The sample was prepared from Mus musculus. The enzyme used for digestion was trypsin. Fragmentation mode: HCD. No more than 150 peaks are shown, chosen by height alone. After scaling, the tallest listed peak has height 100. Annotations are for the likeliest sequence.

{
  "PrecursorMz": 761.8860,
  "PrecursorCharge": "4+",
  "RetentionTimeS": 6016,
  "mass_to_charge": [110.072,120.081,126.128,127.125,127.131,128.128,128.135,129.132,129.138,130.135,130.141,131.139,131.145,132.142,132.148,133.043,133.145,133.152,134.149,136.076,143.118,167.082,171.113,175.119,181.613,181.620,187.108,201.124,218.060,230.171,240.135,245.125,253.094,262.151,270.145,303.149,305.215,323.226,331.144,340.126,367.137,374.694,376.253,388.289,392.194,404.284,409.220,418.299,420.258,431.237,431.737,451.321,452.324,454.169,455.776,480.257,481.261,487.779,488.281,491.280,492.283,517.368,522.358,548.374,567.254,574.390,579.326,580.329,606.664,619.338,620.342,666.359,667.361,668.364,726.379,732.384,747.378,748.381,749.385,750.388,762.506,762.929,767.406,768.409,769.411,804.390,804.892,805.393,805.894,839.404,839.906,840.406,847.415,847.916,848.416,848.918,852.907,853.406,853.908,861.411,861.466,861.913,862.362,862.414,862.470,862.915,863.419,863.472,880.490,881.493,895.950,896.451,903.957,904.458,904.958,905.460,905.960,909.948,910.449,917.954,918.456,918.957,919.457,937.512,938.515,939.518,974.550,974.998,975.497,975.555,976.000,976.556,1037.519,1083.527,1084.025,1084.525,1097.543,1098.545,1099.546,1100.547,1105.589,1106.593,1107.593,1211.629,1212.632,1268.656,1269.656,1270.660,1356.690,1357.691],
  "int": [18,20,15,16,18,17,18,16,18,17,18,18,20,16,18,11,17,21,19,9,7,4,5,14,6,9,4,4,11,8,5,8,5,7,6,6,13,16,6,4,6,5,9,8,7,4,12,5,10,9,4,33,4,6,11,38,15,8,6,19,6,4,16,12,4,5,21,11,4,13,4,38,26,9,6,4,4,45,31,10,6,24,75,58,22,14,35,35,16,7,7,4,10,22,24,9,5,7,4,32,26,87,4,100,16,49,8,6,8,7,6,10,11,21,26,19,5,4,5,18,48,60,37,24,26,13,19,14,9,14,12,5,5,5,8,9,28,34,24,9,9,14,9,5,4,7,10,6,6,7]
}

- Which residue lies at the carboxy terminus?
  That is arginine (R).

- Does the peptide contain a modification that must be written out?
  Yes, it has a TMTpro tag on the N-terminus and carbamidomethylation on C15.

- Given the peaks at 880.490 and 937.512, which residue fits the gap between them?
  Gap 57.022: glycine (G), residue mass 57.021.

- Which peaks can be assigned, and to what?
  110.072 = immonium H, 120.081 = immonium F, 126.128 = reporter, 127.125 = reporter, 127.131 = reporter, 128.128 = reporter, 128.135 = reporter, 129.132 = reporter, 129.138 = reporter, 130.135 = reporter, 130.141 = reporter, 131.139 = reporter, 131.145 = reporter, 132.142 = reporter, 132.148 = reporter, 133.043 = immonium C(cam), 133.145 = reporter, 133.152 = reporter, 134.149 = reporter, 136.076 = immonium Y, 175.119 = y1, 245.125 = y2-NH3, 262.151 = y2, 305.215 = intact tag, 331.144 = int(IC(+57.02)G), 340.126 = int(SHD), 367.137 = int(HDN), 376.253 = b1, 392.194 = y3-NH3, 409.220 = y3, 454.169 = int(SHDN), 480.257 = y4, 481.261 = y4 isotope, 491.280 = b2, 492.283 = b2 isotope, 579.326 = y5, 580.329 = y5 isotope, 619.338 = b3, 620.342 = b3 isotope, 666.359 = y6, 667.361 = y6 isotope, 668.364 = y6 2nd isotope, 748.381 = b4, 749.385 = b4 isotope, 750.388 = b4 2nd isotope, 767.406 = y7, 768.409 = y7 isotope, 769.411 = y7 2nd isotope, 804.390 = b11^2+, 861.411 = b12^2+, 861.466 = b5, 880.490 = y8, 881.493 = y8 isotope, 917.954 = b13^2+, 937.512 = y9, 938.515 = y9 isotope, 939.518 = y9 2nd isotope, 974.550 = b6, 975.555 = b6 isotope, 976.556 = b6 2nd isotope, 1083.527 = y19-H2O^2+, 1084.025 = y19-NH3^2+, 1084.525 = y19-NH3^2+ isotope, 1097.543 = y10, 1098.545 = y10 isotope, 1099.546 = y10 2nd isotope, 1100.547 = y10 3rd isotope, 1105.589 = b7, 1268.656 = b8, 1269.656 = b8 isotope, 1270.660 = b8 2nd isotope

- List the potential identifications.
  (+304.21)-ADQELLMYSHDNIIC(+57.02)GITSVAFSR [99%]

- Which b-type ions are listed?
  b1, b2, b3, b4, b5, b6, b7, b8, b11, b12 and b13.